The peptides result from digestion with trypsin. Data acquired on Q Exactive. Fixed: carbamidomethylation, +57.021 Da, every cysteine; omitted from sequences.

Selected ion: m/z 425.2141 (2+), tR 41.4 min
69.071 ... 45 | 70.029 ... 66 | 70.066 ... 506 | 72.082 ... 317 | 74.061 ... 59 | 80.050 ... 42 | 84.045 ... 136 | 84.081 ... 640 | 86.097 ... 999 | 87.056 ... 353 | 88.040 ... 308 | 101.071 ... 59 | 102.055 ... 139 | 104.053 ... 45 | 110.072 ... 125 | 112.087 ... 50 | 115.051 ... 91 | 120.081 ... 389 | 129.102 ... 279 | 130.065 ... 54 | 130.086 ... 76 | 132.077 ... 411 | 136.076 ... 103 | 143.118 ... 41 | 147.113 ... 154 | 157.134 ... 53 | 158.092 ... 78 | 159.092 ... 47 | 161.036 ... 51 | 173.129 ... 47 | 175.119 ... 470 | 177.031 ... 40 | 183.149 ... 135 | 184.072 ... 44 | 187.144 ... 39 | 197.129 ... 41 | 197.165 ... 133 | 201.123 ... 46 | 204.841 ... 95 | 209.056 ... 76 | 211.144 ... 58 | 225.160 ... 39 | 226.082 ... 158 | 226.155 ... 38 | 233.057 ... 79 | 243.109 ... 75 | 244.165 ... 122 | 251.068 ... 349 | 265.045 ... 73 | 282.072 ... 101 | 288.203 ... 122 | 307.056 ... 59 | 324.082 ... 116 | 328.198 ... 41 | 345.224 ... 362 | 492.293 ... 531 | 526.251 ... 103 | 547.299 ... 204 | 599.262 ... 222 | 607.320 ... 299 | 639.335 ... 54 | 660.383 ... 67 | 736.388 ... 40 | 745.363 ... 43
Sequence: NQDFGIR
ID confidence: toss-up, 50%
Competing matches: NQDFGLR (toss-up, 50%)
Neutral mass: 848.414 Da
Labelled peaks for the leading candidate:
69.071 ... 45 "n/a" | 70.029 ... 66 "n/a" | 70.066 ... 506 "n/a" | 72.082 ... 317 "n/a" | 74.061 ... 59 "n/a" | 80.050 ... 42 "n/a" | 84.045 ... 136 "imm. Q-17" | 84.081 ... 640 "n/a" | 86.097 ... 999 "imm. L/I" | 87.056 ... 353 "a1" | 88.040 ... 308 "imm. D" | 101.071 ... 59 "imm. Q" | 102.055 ... 139 "n/a" | 104.053 ... 45 "n/a" | 110.072 ... 125 "n/a" | 112.087 ... 50 "imm. R-17" | 115.051 ... 91 "n/a" | 120.081 ... 389 "imm. F" | 129.102 ... 279 "n/a" | 130.065 ... 54 "n/a" | 130.086 ... 76 "n/a" | 132.077 ... 411 "n/a" | 136.076 ... 103 "n/a" | 143.118 ... 41 "n/a" | 147.113 ... 154 "n/a" | 157.134 ... 53 "n/a" | 158.092 ... 78 "y1-17" | 159.092 ... 47 "n/a" | 161.036 ... 51 "n/a" | 173.129 ... 47 "n/a" | 175.119 ... 470 "y1" | 177.031 ... 40 "n/a" | 183.149 ... 135 "n/a" | 184.072 ... 44 "n/a" | 187.144 ... 39 "n/a" | 197.129 ... 41 "n/a" | 197.165 ... 133 "n/a" | 201.123 ... 46 "n/a" | 204.841 ... 95 "n/a" | 209.056 ... 76 "n/a" | 211.144 ... 58 "n/a" | 225.160 ... 39 "n/a" | 226.082 ... 158 "b2-17" | 226.155 ... 38 "n/a" | 233.057 ... 79 "n/a" | 243.109 ... 75 "b2" | 244.165 ... 122 "n/a" | 251.068 ... 349 "n/a" | 265.045 ... 73 "n/a" | 282.072 ... 101 "n/a" | 288.203 ... 122 "y2" | 307.056 ... 59 "n/a" | 324.082 ... 116 "n/a" | 328.198 ... 41 "y3-17" | 345.224 ... 362 "y3" | 492.293 ... 531 "y4" | 526.251 ... 103 "n/a" | 547.299 ... 204 "n/a" | 599.262 ... 222 "n/a" | 607.320 ... 299 "y5" | 639.335 ... 54 "n/a" | 660.383 ... 67 "n/a" | 736.388 ... 40 "n/a" | 745.363 ... 43 "n/a"